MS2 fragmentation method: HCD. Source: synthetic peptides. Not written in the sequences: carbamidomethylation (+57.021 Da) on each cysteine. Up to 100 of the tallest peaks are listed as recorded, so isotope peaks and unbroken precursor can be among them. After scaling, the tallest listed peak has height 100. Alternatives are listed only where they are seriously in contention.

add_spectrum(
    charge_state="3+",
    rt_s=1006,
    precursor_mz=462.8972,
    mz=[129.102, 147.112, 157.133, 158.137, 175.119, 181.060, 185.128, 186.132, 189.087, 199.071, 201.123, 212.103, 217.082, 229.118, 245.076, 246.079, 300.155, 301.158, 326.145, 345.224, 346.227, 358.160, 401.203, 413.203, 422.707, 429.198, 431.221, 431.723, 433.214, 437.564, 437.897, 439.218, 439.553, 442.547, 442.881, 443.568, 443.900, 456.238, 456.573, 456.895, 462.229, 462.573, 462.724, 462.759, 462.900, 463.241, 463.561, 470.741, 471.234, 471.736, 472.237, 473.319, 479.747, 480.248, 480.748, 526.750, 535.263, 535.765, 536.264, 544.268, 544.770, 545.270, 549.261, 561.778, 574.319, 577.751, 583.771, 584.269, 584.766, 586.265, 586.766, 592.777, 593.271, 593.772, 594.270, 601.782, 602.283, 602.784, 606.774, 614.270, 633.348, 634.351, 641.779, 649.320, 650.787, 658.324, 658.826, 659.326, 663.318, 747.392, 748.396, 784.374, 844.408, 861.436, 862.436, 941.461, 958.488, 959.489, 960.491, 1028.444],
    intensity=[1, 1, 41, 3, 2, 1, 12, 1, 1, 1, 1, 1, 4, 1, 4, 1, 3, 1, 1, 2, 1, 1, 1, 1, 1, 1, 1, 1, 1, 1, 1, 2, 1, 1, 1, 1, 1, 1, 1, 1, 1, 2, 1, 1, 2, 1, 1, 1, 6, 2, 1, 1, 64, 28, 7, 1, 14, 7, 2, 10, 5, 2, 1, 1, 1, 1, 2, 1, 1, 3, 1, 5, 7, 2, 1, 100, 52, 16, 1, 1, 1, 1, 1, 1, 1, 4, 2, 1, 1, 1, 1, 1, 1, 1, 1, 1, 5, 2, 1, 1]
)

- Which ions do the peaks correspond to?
  157.13,a2
158.14,a2 isotope
175.12,y1
185.13,b2
186.13,b2 isotope
201.12,internal-ID-CO
212.10,internal-PN
217.08,internal-DE-CO
229.12,internal-ID
245.08,internal-DE
246.08,internal-DE isotope
300.16,b3
301.16,b3 isotope
326.15,internal-PNN
345.22,y3
346.23,y3 isotope
358.16,internal-IDE
401.20,a4
422.71,y7-NH3 2+
429.20,b4
431.22,y7 2+
431.72,y7 2+ isotope
439.22,y11 3+
439.55,y11 3+ isotope
456.90,prec-H2O 3+
462.90,prec 3+
471.23,y8-NH3 2+
471.74,y8-NH3 2+ isotope
472.24,y8-NH3 2+ 2nd isotope
473.32,y4
479.75,y8 2+
480.25,y8 2+ isotope
480.75,y8 2+ 2nd isotope
535.26,y9-H2O 2+
535.77,y9-H2O 2+ isotope
536.26,y9-H2O 2+ 2nd isotope
544.27,y9 2+
544.77,y9 2+ isotope
545.27,y9 2+ 2nd isotope
592.78,y10-H2O 2+
593.27,y10-NH3 2+
593.77,y10-NH3 2+ isotope
594.27,y10-NH3 2+ 2nd isotope
601.78,y10 2+
602.28,y10 2+ isotope
602.78,y10 2+ 2nd isotope
614.27,internal-PNNCK
633.35,y5
634.35,y5 isotope
649.32,y11-H2O 2+
658.32,y11 2+
658.83,y11 2+ isotope
659.33,y11 2+ 2nd isotope
747.39,y6
748.40,y6 isotope
844.41,y7-NH3
861.44,y7
862.44,y7 isotope
941.46,y8-NH3
958.49,y8
959.49,y8 isotope
960.49,y8 2nd isotope

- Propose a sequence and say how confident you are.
  AIDEPNNCKGIR, probability 0.99